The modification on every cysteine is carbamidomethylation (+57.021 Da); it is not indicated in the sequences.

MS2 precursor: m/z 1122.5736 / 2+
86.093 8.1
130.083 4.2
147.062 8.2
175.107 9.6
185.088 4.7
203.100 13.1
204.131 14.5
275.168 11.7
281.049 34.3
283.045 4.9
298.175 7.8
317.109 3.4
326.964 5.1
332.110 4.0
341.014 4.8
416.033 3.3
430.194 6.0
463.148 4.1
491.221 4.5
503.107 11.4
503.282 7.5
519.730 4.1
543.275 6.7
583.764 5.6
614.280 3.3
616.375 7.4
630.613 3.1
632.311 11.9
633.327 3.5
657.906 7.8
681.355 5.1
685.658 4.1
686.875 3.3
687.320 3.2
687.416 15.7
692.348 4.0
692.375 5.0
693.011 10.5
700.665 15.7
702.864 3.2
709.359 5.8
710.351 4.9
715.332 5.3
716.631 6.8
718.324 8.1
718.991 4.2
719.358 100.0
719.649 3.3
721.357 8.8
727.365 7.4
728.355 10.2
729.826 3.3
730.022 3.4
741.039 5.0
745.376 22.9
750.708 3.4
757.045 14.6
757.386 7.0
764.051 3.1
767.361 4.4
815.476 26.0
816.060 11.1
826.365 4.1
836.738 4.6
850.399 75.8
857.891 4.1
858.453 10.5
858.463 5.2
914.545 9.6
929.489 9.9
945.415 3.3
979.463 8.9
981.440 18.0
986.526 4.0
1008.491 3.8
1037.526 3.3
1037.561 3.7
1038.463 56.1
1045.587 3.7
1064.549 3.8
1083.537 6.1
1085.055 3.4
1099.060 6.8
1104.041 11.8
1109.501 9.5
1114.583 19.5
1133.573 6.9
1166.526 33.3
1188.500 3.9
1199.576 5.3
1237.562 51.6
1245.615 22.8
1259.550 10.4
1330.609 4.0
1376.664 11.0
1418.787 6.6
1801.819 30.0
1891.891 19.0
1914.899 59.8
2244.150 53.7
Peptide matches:
1) GGNDPNTGLPIYMVQATNIIR: 90%
Molecular formula: C97H158N28O31S
Mass error: -1.9 ppm
Bonds covered: 6 of 20
From protein: Uncharacterized protein (CPM_0629, A0A1N5TQB3)
Residues: 47-67
Taxon: Cuniculiplasma divulgatum
Neutral mass: 2243.133 Da
Order taken from the database: G1-L9, P10-Y12, T17-R21
Peak identities:
2244.150: p
815.476: y7
687.416: y6
914.545: y8
616.375: y5
1418.787: y12
1199.576: b12
826.365: b9
1330.609: b13
1045.587: y9
1085.055: y20-H2O²⁺

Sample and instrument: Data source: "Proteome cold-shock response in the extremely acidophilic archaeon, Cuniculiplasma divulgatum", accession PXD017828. The biological source of the sample is Cuniculiplasma divulgatum. Recorded for this sample: strain: S5 (JCM 30642T); material: cells; medium: modified DSMZ medium 88. Protease for the digest: trypsin.